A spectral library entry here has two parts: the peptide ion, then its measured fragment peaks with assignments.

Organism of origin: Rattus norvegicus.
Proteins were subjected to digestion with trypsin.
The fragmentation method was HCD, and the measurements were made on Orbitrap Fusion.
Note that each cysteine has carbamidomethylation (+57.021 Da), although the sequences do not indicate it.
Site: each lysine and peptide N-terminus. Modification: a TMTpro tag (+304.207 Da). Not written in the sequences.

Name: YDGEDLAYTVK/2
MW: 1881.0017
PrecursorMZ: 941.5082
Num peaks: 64
136.076 4 Y immonium
173.149 7
173.501 19
175.119 13
230.170 52
232.140 8
232.177 12
233.180 26
302.098 5 int DGE
303.177 5
305.214 46 whole tag
376.716 5
388.288 9
417.125 4 int DGED
435.256 4
436.255 5
440.283 21 a1
451.320 100 y1
468.278 35 b1
471.267 39
475.320 6
485.304 5
503.315 19
518.276 4
540.289 6
550.388 36 y2
583.305 55 b2
640.326 8 b3
651.436 52 y3
741.374 7 a4
765.401 12
769.369 19 b4
814.499 36 y4
861.446 6
866.384 4 b5-H2O
884.396 86 b5
885.536 21 y5
902.809 5
908.478 5
908.812 30
909.147 25
909.484 6
914.816 11
932.501 5 p-H2O++
969.483 8 a6
997.479 44 b6
998.620 12 y6
1068.516 58 b7
1111.562 11
1113.648 5 y7
1231.579 26 b8
1273.637 5
1275.139 6
1282.147 15
1284.153 14
1291.656 6
1299.711 10 y9
1314.619 15 b9-H2O
1332.628 10 b9
1413.687 8 b10-H2O
1414.738 5 y10
1721.877 9
1725.887 8
1726.891 10
Confidence: 99%

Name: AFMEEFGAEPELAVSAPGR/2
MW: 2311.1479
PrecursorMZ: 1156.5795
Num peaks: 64
120.081 8 F immonium
173.498 57
173.503 25
175.119 29 y1
227.103 20 int EP
230.170 33
233.180 16
305.214 32 whole tag
312.167 25 y3-NH3
329.193 41 y3
340.187 15 int PEL
348.257 33 a1
376.252 100 b1
392.246 7
400.230 21 y4
411.224 10 int PELA
418.299 6
419.243 8
433.273 10
451.218 6
451.320 15
453.210 6
487.262 23 y5
495.325 11 a2
510.291 5 int PELAV
523.320 47 b2
559.273 8
586.331 7 y6
626.366 6 a3
654.361 18 b3
657.367 11 y7
694.390 6
770.452 13 y8
783.403 24 b4
878.467 10
879.470 11
884.451 8 a5
912.445 31 b5
996.546 70 y10
1054.447 5
1059.512 14 b6
1089.581 12
1116.529 6 b7
1117.536 9
1125.589 10 y11
1145.486 5
1148.076 11 p-NH3++
1167.176 5
1187.571 14 b8
1196.622 8 y12
1197.628 8 y12 13C
1245.924 5
1253.646 20 y13
1316.612 20 b9
1358.788 5
1371.611 6
1400.715 13 y14
1401.720 22
1529.762 7 y15
1530.760 12 y15 13C
1585.120 6
1659.801 9
1919.708 5
1937.920 8
Confidence: 99%

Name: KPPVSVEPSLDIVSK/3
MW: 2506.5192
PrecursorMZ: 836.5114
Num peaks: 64
173.497 5
173.502 12
185.092 7 int PS
230.170 23
232.176 6
233.180 12
280.165 6
294.181 11 int PPV
305.214 28 whole tag
316.150 8 int SVE
322.241 9
355.264 7
363.202 5
369.262 28 b1++
381.213 13 int PPVS
388.288 23
395.192 6
413.203 35 int SVEP
417.788 11 b2++
451.320 44 y1
452.287 7
480.281 10 int PPVSV
498.292 6
501.851 23
515.849 38 b4++
524.235 8
526.287 6 int PSLDI
538.352 94 y2
550.359 10 b5-H2O++
559.364 57 b5++
576.380 7
577.379 15
580.390 10
581.329 6
581.393 12
582.398 14
583.398 14
594.901 17
599.893 13 b6-H2O++
608.899 18 b6++
609.324 39 int PPVSVE
609.400 20 b6++ 13C
637.420 64 y3
659.422 8
659.924 8
673.420 75 b7++
709.521 14 a1
736.515 7
737.516 100 b1
750.504 23 y4
756.959 6
765.462 9 b9++
865.531 23 y5
879.517 20 b11++
886.010 6 y14++
886.513 10 y14++ 13C
978.615 8 y6
1021.519 11
1030.687 6 b4
1065.646 7 y7
1162.699 35 y8
1190.710 6
1345.832 11 b7
1771.016 7 y14
Confidence: 99%

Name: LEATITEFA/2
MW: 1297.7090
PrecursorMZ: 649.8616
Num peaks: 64
120.081 88 F immonium
140.071 1
145.097 1
155.081 3
169.134 1
170.045 2
173.498 1
185.092 3
187.144 8 int TI-CO
197.128 15 int TI-H2O
203.103 9 int TE-CO
213.087 6 int TE-H2O
215.139 4 int TI
230.170 3
231.098 19 int TE
231.113 13
232.177 1
233.180 1
237.123 34 y2
249.123 7 int EF-CO
259.108 4 int EF-H2O
274.174 1
277.118 2 int EF
298.176 13
305.215 6 whole tag
309.693 3
326.171 2
337.214 10
346.219 4
348.156 1 y3-H2O
351.211 14
359.725 2
360.217 13
369.213 1
378.166 1 int TEF
390.304 6 a1
393.756 12
407.753 3
418.299 24 b1
449.272 10
458.277 7
467.282 8
508.801 2
519.346 3 a2
547.341 42 b2
590.383 4 a3
617.376 2
618.378 64 b3
675.400 11
675.435 3
691.431 8 a4
701.415 46 b4-H2O
718.423 2
719.426 100 b4
788.484 2
804.515 4 a5
814.500 10 b5-H2O
832.510 15 b5
889.532 2
915.547 18 b6-H2O
933.558 7 b6
1034.605 1 a7
1044.590 4 b7-H2O
1062.601 5 b7
Confidence: 99%

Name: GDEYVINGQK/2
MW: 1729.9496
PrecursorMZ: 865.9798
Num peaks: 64
120.081 8
136.076 5 Y immonium
173.497 10
173.502 7
175.119 12
179.170 7
230.170 47
232.177 9
233.180 23
246.156 29
248.194 7
274.690 4
305.214 43 whole tag
339.130 4
362.236 13 b1
374.236 6
388.288 18
419.193 4
451.320 68 y1
477.263 50 b2
548.373 17
562.352 4 y2-NH3
578.310 13 a3
579.379 14 y2
590.306 7
595.325 4
606.305 47 b3
636.400 58 y3
704.839 4
733.416 9 y4-NH3
738.880 4
741.374 28 a4
750.443 59 y4
769.369 81 b4
795.919 4
808.419 8
816.929 23
817.908 39
840.442 20 a5
846.499 6 y5-NH3
857.469 13 p-NH3++
863.527 38 y5
868.437 100 b5
874.496 6
953.526 7 a6
962.596 10 y6
981.520 51 b6
1095.563 21 b7
1125.656 7 y7
1152.581 7 b8
1169.608 5
1254.700 7 y8
1280.642 9 b9
1298.654 5
1389.662 7
1498.785 4
1501.792 5
1553.789 6
1556.808 4
1558.818 6
1569.820 11
1570.818 25
1573.828 12
1574.832 23
Confidence: 99%

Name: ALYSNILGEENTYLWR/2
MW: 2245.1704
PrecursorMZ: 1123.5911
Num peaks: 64
158.092 7 y1-NH3
159.092 8 W immonium
173.499 49
175.119 33 y1
212.103 5
216.098 6 int NT
230.170 23
232.177 8
233.180 10
244.166 12
270.145 14
287.171 32
300.171 5 int LW
305.214 30 whole tag
325.187 13
344.172 10 y2-NH3
348.257 38 a1
361.198 14 y2
376.252 100 b1
401.214 4
418.299 6
451.320 22
461.340 9 a2
474.283 5 y3
489.336 49 b2
540.277 7
548.373 7
624.403 12 a3
637.346 5 y4
652.399 25 b3
661.456 7
663.362 5
681.374 6
724.417 4
734.400 5
738.392 10 y5
739.431 7 b4
752.410 23
783.436 7
823.484 7
835.410 5 y6-NH3
851.479 45
852.435 11 y6
853.473 28 b5
872.554 5
939.564 8
966.557 15 b6
981.478 11 y7
1079.643 7 b7
1111.522 5
1115.583 8
1136.662 5 b8
1167.541 15 y9
1168.546 18 y9 13C
1266.700 7
1280.627 12 y10
1281.629 18 y10 13C
1394.715 9
1508.755 5
1594.782 9 y13
1595.786 17
1757.845 4 y14
1758.848 12
1871.939 9
Confidence: 99%